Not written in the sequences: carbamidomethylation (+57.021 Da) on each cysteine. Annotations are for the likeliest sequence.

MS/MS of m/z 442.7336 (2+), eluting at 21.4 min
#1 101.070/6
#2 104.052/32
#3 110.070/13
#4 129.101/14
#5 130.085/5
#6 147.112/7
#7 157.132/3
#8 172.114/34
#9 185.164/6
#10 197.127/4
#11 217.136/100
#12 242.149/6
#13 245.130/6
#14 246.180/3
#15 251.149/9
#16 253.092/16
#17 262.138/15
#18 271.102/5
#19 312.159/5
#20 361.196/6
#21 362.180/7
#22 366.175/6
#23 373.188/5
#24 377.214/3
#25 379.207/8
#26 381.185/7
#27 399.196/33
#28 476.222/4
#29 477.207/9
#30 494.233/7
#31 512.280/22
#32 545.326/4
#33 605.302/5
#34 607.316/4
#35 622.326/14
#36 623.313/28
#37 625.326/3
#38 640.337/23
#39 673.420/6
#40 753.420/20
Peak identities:
| m/z | ion |
|---|---|
| 147.112 | y1 +K |
| 262.138 | y2 +D |
| 399.196 | y3 +H |
| 512.280 | y4 +L |
| 640.337 | y5 +Q |
| 753.420 | y6 +I |
| 377.214 | y6(2+) |
| 245.130 | b2 +MI |
| 373.188 | b3 +Q |
| 129.101 | y1-H2O |
| 130.085 | y1-NH3 |
| 381.185 | y3-H2O |
| 622.326 | y5-H2O |
| 623.313 | y5-NH3 |
| 312.159 | y5-NH3(2+) |
| 217.136 | a2 |
| 242.149 | int. IQ |
| 251.149 | int. LH |
| 253.092 | int. HD |
| 366.175 | int. LHD |
| 379.207 | int. QLH |
| 494.233 | int. QLHD |
| 101.070 | Imm-Q |
| 104.052 | Imm-M |
| 110.070 | Imm-H |
ID: MIQLHDK (99%)
Modified residues: none | Monoisotopic mass: 883.4586 Da | Precursor mass error: -6.7 ppm | Matched intensity: 80% | Backbone bonds with an ion: 6 of 6 | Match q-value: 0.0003 | Organism: Flavobacterium johnsoniae | Precursor neutral mass: 883.453 Da | Order taken from the database: none

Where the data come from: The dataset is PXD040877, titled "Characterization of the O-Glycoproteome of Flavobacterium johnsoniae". Sampled organism(s): Flavobacterium johnsoniae UW101. Sample conditions: strain: UW101; material: soluble fraction; extract: SDS-PAGE gel bands, trypsin digest. Digestion of the proteins employed trypsin. Acquisition was done on Orbitrap Fusion Lumos.